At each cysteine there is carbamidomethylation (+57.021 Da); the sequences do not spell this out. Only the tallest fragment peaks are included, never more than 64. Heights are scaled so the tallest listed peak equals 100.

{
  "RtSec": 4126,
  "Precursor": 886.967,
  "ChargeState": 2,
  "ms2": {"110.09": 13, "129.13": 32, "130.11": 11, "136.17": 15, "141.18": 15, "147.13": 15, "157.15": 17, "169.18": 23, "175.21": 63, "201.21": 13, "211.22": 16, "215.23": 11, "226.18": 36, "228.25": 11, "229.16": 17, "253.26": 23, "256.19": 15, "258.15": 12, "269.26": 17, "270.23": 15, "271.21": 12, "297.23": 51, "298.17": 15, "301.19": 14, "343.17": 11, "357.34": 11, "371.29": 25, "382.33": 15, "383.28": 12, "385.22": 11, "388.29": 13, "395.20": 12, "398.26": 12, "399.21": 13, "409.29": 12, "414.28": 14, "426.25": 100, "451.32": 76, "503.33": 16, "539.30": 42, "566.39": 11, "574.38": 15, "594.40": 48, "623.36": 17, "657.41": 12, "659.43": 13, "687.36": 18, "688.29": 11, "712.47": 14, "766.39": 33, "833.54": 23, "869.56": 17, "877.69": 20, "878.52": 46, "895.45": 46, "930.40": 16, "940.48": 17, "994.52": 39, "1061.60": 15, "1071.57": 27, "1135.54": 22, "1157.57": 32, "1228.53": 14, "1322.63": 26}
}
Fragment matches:
m/z 175.21: y1 +R
m/z 451.32: y3 +YL
m/z 623.36: y5 +GD
m/z 833.54: y7 +PL
m/z 1061.60: y9 +NN
m/z 399.21: b3 +LRE
m/z 712.47: b6 +LAE
m/z 940.48: b8 +NN
m/z 1322.63: b12
m/z 157.15: y1-H2O
m/z 253.26: b2-NH3
m/z 382.33: b3-NH3
m/z 371.29: a3
m/z 566.39: b5-NH3 or y4
m/z 136.17: Imm-Y
Sequence: LRELAENNPLGDYLR (99%)
Mods: none; Chemical formula: C77H125N23O25; Calculated mass: 1771.9217 Da; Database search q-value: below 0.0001; Measured neutral mass: 1771.919 Da; Stretches of unproven order: L1-E3, L4-E6, P9-L10, G11-D12, Y13-L14

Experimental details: The sample was obtained from Salmonella phage SPN3US. Conditions of this sample: material: cells; medium: M9CA medium with glucose. Digestion was done with trypsin. The peptides were measured on Orbitrap Fusion Lumos. The fragment scans are low resolution (about ±0.5 m/z).